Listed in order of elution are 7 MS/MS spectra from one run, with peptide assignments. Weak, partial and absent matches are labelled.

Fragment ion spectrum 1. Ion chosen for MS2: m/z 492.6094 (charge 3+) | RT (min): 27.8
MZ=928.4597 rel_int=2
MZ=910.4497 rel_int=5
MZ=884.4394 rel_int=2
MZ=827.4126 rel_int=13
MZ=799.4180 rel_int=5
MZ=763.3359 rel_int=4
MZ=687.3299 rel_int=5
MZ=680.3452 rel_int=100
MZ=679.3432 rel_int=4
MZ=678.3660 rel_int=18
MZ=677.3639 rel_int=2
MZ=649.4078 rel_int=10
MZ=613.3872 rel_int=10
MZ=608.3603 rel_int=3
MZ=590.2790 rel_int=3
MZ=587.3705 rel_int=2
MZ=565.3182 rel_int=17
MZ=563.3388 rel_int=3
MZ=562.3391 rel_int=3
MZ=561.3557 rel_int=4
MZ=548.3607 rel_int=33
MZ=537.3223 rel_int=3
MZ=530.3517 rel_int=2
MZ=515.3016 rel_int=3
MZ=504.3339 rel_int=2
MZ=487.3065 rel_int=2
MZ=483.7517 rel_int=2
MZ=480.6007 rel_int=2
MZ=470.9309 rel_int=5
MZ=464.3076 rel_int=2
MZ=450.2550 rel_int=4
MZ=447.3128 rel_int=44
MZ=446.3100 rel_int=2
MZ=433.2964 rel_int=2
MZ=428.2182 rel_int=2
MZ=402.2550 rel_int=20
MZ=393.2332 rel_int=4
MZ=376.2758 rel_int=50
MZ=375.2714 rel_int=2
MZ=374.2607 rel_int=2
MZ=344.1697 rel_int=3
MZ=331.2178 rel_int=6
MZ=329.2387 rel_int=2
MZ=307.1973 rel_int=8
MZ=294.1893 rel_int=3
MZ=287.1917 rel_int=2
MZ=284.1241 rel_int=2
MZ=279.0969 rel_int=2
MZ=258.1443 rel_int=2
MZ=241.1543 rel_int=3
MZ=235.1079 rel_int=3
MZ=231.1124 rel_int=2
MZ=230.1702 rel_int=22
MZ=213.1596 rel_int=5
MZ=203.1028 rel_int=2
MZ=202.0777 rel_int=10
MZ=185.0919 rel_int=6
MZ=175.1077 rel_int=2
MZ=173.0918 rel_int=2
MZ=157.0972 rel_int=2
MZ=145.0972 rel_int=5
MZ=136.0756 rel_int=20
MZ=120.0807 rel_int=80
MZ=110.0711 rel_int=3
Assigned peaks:
y1 +K[+229.1629]: 376.28
y2 +A: 447.31
y3 +T: 548.36
y4 +T: 649.41
b1 +[+229.1629]-T: 331.22
b2 +A: 402.26
b3 +Y: 565.32
b4 +D: 680.35
b5 +F: 827.41
b6 +T: 928.46
y3-H2O: 530.35
b6-H2O: 910.45
a2: 374.26
a3: 537.32
a5: 799.42
int TA-CO: 145.10
int TA: 173.09
int TT-CO: 175.11
int TT-H2O: 185.09
int TT: 203.10
int AY: 235.11
int YD: 279.10
Imm-F: 120.08
Imm-Y: 136.08
cleaved tag: 230.17
Ranking:
* [+229.1629]-TAYDFTTAK[+229.1629] [firm]

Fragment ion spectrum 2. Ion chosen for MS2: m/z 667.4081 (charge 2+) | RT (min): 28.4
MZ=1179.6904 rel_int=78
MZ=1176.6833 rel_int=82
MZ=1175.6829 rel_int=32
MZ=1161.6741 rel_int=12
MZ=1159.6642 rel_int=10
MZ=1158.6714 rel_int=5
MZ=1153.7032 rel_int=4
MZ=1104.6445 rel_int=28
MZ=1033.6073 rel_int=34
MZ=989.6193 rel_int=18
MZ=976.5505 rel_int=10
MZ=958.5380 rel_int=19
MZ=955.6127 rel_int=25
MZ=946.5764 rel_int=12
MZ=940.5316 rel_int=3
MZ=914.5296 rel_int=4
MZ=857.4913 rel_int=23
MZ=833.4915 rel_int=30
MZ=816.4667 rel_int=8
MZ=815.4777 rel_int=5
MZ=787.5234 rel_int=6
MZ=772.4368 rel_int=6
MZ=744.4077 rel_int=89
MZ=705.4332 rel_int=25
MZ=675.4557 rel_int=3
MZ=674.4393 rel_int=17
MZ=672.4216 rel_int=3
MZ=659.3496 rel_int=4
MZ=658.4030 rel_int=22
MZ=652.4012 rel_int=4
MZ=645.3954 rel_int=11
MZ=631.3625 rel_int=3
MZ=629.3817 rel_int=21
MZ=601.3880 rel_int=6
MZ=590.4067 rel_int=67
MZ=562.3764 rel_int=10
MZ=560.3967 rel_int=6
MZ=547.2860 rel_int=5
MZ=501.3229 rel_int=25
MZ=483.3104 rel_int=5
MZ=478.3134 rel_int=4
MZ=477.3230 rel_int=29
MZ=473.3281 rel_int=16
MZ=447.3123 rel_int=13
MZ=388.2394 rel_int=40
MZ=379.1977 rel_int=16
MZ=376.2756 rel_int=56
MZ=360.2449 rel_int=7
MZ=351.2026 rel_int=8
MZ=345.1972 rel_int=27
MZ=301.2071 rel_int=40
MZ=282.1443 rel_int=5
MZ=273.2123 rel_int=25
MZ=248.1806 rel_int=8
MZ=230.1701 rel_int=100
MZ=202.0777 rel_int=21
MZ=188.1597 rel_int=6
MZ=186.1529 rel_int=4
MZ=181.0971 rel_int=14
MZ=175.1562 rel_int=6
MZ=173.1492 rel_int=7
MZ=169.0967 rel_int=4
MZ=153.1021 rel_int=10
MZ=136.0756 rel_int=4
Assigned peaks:
y1 +K[+229.1629]: 376.28
y3 +SV: 562.38
y4 +I: 675.46
y7 +SNL: 989.62
b1 +[+229.1629]-N[+0.9840]: 345.20
b4 +SNL: 659.35
b5 +I: 772.44
b7 +SV: 958.54
b7-H2O: 940.53
a4: 631.36
parent-H2O(2+): 658.40
cleaved tag: 230.17
Ranking:
* [+229.1629]-N[+0.9840]SNLISVK[+229.1629] [speculative]

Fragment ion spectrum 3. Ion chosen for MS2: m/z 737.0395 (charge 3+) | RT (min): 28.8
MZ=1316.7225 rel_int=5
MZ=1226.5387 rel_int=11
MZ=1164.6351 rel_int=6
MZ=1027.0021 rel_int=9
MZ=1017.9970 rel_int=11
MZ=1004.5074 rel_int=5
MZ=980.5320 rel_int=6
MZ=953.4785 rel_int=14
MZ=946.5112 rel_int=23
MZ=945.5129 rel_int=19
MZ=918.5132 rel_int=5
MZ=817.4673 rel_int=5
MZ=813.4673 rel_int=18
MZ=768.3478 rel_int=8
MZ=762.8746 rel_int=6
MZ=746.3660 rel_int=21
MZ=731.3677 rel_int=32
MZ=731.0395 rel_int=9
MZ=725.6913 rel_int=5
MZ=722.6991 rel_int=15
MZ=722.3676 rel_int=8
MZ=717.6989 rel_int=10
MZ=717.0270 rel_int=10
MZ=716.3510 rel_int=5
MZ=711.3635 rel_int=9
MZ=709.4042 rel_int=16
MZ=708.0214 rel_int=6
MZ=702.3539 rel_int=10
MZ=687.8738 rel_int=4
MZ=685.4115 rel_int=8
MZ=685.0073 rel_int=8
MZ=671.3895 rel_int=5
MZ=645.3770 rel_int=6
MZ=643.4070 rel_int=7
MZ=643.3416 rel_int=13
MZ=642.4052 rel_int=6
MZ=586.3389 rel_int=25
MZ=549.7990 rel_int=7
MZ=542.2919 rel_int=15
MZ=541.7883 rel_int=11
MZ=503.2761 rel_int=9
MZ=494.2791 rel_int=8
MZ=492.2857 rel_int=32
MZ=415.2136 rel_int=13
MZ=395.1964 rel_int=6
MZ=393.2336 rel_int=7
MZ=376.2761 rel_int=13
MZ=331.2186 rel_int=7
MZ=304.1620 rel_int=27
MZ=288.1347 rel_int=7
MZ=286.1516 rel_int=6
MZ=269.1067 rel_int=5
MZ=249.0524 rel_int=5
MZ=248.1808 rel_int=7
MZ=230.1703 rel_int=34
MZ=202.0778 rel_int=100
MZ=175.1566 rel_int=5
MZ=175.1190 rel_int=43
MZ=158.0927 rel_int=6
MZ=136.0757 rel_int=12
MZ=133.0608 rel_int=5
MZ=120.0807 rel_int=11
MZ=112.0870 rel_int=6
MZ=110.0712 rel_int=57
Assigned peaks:
y1 +R: 175.12
y2 +E: 304.16
y5 +PIE: 643.34
y8(2+) +IAR: 492.29
y9(2+) +D: 549.80
b1 +[+229.1629]-T: 331.22
b2 +Y: 494.28
b4 +HD: 746.37
b14(2+): 953.48
b15(2+) +E: 1018.00
y1-NH3: 158.09
y2-H2O: 286.15
parent-H2O(3+): 731.04
parent-NH3(3+): 731.37
Imm-H: 110.07
Imm-R-NH3: 112.09
Imm-Y: 136.08
cleaved tag: 230.17
Ranking:
* [+229.1629]-TYHDITEDIARPIEER + a sodium ion in place of a proton (+21.982 Da) (site open) [good]

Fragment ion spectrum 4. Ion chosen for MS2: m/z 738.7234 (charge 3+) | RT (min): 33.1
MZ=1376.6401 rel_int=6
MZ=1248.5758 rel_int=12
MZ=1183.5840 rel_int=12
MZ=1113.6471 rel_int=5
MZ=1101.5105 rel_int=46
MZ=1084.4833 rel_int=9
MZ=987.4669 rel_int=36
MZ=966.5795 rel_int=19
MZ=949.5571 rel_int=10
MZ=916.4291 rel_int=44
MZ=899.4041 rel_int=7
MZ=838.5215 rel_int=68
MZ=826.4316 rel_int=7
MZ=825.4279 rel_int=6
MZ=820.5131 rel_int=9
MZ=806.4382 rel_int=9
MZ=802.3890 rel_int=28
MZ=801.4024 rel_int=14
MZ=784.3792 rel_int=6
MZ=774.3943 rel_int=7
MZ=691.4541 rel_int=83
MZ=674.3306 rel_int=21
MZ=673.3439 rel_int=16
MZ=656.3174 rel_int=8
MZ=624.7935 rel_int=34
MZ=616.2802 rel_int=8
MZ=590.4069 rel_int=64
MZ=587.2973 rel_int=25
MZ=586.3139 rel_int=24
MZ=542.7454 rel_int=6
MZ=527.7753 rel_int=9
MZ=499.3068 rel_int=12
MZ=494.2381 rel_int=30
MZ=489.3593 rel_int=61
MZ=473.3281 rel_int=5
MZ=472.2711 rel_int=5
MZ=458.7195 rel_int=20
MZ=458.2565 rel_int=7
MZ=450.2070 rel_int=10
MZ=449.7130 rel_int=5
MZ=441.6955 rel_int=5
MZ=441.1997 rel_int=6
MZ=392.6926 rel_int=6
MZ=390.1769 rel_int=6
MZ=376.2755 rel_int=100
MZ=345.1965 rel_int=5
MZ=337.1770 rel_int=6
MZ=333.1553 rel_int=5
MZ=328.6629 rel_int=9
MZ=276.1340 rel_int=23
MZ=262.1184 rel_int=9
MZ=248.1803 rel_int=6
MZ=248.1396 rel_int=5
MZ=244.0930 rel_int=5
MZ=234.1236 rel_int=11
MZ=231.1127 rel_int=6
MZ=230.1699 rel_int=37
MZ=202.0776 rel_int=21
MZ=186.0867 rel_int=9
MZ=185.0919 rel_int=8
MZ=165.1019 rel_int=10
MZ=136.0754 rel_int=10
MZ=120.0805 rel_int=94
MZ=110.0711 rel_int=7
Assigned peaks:
y1 +K[+229.1629]: 376.28
y2 +L: 489.36
y3 +T: 590.41
y4 +T: 691.45
y5 +F: 838.52
y6 +Q: 966.58
y7 +F: 1113.65
b2 +[+229.1629]-NN: 458.26
b3 +Q: 586.31
b4 +S: 673.34
b5 +Q: 801.40
b6 +N[+0.9840]: 916.43
b7 +A: 987.47
b8 +N: 1101.51
b9 +F: 1248.58
b10 +Q: 1376.64
y5-H2O: 820.51
y6-NH3: 949.56
b4-NH3: 656.32
b5-NH3: 784.38
b6-NH3: 899.40
b8-NH3: 1084.48
int AN: 186.09
int NF-CO: 234.12
int QN[+0.9840]: 244.09
int FQ-CO: 248.14
int NF: 262.12
int FQ: 276.13
int ANF: 333.16
int NFQ: 390.18
Imm-F: 120.08
cleaved tag: 230.17
Ranking:
* [+229.1629]-NNQSQN[+0.9840]ANFQFTTLK[+229.1629] [speculative]
* [+229.1629]-N[+0.9840]NQSQNANFQFTTLK[+229.1629] [speculative]
* [+229.1629]-NNQSQ[+0.9840]NANFQFTTLK[+229.1629] [speculative]
* [+229.1629]-NNQ[+0.9840]SQNANFQFTTLK[+229.1629] [speculative]

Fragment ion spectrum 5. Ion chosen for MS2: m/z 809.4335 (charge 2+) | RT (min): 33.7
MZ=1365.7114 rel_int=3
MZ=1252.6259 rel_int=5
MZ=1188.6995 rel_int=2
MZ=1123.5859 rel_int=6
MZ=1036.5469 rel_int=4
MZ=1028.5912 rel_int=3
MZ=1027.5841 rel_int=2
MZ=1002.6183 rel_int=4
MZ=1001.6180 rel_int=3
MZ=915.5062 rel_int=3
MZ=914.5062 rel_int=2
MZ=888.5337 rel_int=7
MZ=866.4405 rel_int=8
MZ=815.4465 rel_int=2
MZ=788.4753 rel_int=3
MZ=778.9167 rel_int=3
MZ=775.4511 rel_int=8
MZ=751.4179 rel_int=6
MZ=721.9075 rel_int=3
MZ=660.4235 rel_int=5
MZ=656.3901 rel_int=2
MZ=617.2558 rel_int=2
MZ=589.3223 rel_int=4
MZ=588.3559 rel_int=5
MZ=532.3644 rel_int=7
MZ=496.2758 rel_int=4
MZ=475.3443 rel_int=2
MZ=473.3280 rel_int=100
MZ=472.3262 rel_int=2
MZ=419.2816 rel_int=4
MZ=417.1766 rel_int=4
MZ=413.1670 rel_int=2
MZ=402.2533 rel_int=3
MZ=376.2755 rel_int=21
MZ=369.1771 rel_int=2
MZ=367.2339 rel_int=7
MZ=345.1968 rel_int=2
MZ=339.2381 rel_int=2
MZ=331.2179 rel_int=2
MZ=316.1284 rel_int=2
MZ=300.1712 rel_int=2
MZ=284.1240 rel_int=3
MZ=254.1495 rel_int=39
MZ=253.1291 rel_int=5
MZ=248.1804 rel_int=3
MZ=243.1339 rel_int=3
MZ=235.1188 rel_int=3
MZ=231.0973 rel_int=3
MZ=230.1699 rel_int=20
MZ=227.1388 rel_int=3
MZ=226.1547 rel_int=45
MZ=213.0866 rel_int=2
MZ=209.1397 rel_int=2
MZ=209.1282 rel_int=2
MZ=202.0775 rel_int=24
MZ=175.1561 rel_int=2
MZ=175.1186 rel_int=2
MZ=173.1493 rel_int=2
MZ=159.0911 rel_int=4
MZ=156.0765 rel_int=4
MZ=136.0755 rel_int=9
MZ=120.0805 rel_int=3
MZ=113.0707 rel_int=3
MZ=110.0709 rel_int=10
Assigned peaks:
y1 +K[+229.1629]: 376.28
y2 +V: 475.34
y3 +G: 532.36
y4 +Q: 660.42
y5 +D: 775.45
y6 +I: 888.53
y7 +L: 1001.62
b5: 617.26
b3-H2O: 284.12
b4-H2O: 413.17
Imm-W: 159.09
cleaved tag: 230.17
Ranking:
* EATEWLIDQGVK[+229.1629] [fair]

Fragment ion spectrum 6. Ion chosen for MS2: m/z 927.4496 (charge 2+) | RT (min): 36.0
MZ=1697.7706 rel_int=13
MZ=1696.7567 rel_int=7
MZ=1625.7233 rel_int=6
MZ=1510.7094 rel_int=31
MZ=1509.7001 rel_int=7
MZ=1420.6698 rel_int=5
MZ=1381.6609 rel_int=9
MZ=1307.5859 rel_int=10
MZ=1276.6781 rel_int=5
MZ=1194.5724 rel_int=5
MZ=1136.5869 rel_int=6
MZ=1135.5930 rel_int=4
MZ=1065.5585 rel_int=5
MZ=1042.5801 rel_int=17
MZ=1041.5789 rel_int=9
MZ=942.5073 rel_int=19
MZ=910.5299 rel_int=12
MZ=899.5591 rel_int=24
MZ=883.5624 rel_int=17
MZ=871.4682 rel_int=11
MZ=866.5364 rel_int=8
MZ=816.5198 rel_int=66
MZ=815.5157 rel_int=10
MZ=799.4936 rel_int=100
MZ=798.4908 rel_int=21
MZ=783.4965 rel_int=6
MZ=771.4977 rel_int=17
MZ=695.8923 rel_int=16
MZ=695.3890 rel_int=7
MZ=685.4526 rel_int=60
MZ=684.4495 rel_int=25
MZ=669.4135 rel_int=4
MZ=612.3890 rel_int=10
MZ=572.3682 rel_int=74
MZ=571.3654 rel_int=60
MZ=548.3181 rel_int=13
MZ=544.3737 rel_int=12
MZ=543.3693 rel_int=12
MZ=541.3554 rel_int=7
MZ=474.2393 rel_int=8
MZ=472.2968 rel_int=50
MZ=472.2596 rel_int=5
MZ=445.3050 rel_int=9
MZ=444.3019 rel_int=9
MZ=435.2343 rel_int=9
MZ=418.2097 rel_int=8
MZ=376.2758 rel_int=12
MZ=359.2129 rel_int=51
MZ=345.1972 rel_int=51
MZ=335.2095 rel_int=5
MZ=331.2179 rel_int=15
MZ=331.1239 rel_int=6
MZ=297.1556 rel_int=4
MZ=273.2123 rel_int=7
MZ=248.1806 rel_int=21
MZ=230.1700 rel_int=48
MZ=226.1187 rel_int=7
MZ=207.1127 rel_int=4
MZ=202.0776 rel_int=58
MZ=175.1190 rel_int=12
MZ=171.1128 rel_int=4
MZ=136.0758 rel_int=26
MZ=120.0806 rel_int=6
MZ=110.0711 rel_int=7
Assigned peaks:
y1 +R: 175.12
y3 +PY: 435.23
y4 +I: 548.32
y10: 1194.57
y12 +EW: 1509.70
b1 +[+229.1629]-N[+0.9840]: 345.20
b2 +E: 474.24
y3-NH3: 418.21
Imm-Y: 136.08
cleaved tag: 230.17
Ranking:
* [+229.1629]-N[+0.9840]EWGMTVEEIPYR [fair]

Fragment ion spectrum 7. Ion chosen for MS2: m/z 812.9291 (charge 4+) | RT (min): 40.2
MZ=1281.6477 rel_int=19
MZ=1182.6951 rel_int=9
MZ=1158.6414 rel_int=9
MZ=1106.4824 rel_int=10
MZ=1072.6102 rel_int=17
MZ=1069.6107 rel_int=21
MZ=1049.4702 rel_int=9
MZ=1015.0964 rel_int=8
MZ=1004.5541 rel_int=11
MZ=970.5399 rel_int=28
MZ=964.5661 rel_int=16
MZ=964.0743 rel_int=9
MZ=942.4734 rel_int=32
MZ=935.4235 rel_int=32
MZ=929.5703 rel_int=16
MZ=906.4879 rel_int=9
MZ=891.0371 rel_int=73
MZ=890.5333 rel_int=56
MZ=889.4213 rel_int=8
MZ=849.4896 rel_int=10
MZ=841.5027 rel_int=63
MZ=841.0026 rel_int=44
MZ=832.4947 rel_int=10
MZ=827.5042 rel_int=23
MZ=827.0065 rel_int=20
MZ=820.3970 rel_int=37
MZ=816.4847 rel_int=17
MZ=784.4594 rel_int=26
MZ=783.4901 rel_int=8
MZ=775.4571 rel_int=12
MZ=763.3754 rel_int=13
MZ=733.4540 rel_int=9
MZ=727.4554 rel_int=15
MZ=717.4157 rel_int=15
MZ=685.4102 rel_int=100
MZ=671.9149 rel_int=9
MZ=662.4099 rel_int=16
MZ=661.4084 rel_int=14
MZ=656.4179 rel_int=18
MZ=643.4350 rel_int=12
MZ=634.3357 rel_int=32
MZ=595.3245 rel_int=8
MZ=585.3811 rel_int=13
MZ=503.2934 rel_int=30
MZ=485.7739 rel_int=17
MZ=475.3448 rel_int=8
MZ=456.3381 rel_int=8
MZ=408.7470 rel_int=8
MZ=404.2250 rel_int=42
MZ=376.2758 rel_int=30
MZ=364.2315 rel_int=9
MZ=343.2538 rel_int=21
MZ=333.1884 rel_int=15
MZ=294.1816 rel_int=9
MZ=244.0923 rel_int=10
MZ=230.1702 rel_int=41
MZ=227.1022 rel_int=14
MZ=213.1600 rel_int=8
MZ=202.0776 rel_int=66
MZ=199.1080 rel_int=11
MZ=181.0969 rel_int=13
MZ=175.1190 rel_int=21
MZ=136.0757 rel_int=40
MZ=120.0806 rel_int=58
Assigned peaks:
y1 +R: 175.12
y3 +SA: 333.19
y4 +A: 404.23
y5 +V: 503.29
y6 +M: 634.34
y7 +E: 763.38
y8 +G: 820.40
y9 +N[+0.9840]: 935.42
y10 +N: 1049.47
y11 +G: 1106.48
b1 +[+229.1629]-L: 343.25
b2 +I: 456.34
b3 +E: 585.38
b5 +TY: 849.49
b7(2+) +YK[+229.1629]: 685.41
b9(2+) +PT: 784.46
b10(2+) +L: 841.00
b11(2+) +V: 890.53
b12(2+) +F: 964.07
b9-H2O(2+): 775.46
b10-NH3(2+): 832.49
int PT-H2O: 181.10
int PT: 199.11
int LV: 213.16
Imm-F: 120.08
Imm-Y: 136.08
cleaved tag: 230.17
b10(2+) isotope: 841.50
b11(2+) isotope: 891.04
Ranking:
* [+229.1629]-LIETYYK[+229.1629]PTLVFTDGNN[+0.9840]GEMVASAR [firm]

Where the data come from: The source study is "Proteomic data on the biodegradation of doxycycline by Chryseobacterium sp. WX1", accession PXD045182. Sample source (organism): Chryseobacterium sp. P567. A doxycycline-degrading bacterium, Chryseobacterium sp. WX1, was studied to understand the molecular basis of doxycycline degradation. Cells were grown in triplicate in degradation medium with or without doxycycline (50 mg/L) for 24 h, and proteomes were compared by TMT-labelled quantitative proteomics, with the pooled TMT sample fractionated into 14 runs. The sample: strain: WX1; material: cells; time: 24 h; medium: doxycycline degradation medium. Digestion protease: trypsin. The mass spectrometer used was Orbitrap Exploris 480, with HCD as the fragmentation method.